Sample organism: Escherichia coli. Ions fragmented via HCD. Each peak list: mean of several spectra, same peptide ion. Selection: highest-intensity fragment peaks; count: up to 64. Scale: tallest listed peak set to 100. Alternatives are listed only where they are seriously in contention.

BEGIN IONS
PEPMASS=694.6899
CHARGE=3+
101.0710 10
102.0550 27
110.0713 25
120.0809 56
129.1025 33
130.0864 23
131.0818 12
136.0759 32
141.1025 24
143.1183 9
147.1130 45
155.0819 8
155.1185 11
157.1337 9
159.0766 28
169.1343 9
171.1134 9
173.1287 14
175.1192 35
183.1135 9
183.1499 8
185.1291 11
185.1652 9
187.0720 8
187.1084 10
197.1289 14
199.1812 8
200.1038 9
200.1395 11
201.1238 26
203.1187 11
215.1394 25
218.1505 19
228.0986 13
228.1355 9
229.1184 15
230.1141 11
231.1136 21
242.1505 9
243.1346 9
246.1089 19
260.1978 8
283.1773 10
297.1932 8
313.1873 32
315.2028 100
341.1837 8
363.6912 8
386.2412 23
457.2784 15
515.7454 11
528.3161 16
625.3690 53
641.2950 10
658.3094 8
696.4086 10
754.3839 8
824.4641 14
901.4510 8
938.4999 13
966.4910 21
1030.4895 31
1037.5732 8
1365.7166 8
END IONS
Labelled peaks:
102.06 → immonium E
120.08 → immonium F
129.10 → y1-H2O
130.09 → y1-NH3
131.08 → a2
147.11 → y1
159.08 → b2
187.07 → internal EG
200.10 → internal GAA
200.14 → y2-H2O
201.12 → y2-NH3
218.15 → y2
228.10 → b3-H2O
229.12 → internal VE
246.11 → b3
297.19 → y3-H2O
313.19 → y7²⁺
315.20 → y3
341.18 → b4-H2O
386.24 → y4
457.28 → y5
528.32 → y6
625.37 → y7
696.41 → y8
824.46 → y10
966.49 → b9-CH4SO
1030.49 → b9
Best candidate: TGSLIM[Oxidation]IFEVEGAAPAAAPAK, carrying a sodium ion in place of a proton (+21.982 Da) at an undetermined site
P(correct): 99%
Close rivals: -
Protein: Dihydrolipoyllysine-residue acetyltransferase component of pyruvate dehydrogenase complex (aceF, P06959)
Location: 271-291
Organism: Escherichia coli